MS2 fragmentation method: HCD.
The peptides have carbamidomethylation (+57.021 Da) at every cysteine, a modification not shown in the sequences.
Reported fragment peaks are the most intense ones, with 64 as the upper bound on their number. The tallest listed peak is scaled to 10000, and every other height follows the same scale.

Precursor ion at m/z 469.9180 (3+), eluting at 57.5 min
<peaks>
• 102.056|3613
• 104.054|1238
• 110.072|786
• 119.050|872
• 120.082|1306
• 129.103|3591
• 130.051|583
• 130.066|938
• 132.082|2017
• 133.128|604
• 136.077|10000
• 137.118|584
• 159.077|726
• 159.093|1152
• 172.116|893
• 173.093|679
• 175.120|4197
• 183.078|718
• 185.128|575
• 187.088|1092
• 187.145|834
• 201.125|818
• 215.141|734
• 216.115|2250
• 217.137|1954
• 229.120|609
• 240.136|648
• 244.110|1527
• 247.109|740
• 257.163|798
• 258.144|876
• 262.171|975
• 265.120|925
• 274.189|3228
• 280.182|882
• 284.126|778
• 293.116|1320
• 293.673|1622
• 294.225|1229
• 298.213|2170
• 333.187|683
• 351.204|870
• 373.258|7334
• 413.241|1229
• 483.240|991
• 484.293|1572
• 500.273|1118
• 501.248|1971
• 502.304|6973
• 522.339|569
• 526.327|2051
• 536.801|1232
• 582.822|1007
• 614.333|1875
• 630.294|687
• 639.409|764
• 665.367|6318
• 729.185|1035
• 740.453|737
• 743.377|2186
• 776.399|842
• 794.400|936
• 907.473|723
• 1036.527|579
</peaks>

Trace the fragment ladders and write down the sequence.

With m/z 469.9180 and charge 3+, the precursor has a neutral mass of 1406.732 Da.

Here is the y series, read from the C-terminus and starting from water plus a proton (19.018):
y1 175.120: +156.102 = R
y2 274.189: +99.069 = V
y3 373.258: +99.069 = V
y4 502.304: +129.046 = E
y5 665.367: +163.063 = Y
End of the y ladder to MH+: 742.37 = unidentified residues

b series (read from the N-terminus; start 1.007, a proton):
b2 244.110: +243.103 = a gap that may be D + K, or D + Q, or E + N, or G + W (this step gives no order)
b4 501.248: +257.138 = a gap that may be E + K, or R + T (this step gives no order)
b5 614.333: +113.085 = L/I
b6 743.377: +129.044 = E

These steps get as far as <243.103><257.138>LEYEVVR, leaving the gaps open. Any L could be I.

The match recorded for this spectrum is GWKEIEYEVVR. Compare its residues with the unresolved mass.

Gap 243.103 -> GW (243.101)
Gap 257.138 -> KE (257.138)
Calculated mass 1406.719 Da; observed 1406.732 Da.

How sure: secure, 99%
Explained peaks: 102.056 imm E, 136.077 imm Y, 159.093 imm W, 175.120 y_1, 201.125 internal-EV-CO, 216.115 a_2, 229.120 internal-EV, 240.136 internal-KE-H2O, 244.110 b_2, 257.163 y_2-NH3, 258.144 internal-KE, 265.120 internal-EY-CO, 274.189 y_2, 293.116 internal-EY, 333.187 y_5^2, 373.258 y_3, 483.240 b_4-H2O, 484.293 y_4-H2O, 500.273 internal-KEIE, 501.248 b_4, 502.304 y_4, 582.822 y_9^2, 614.333 b_5, 665.367 y_5, 743.377 b_6, 776.399 y_6-H2O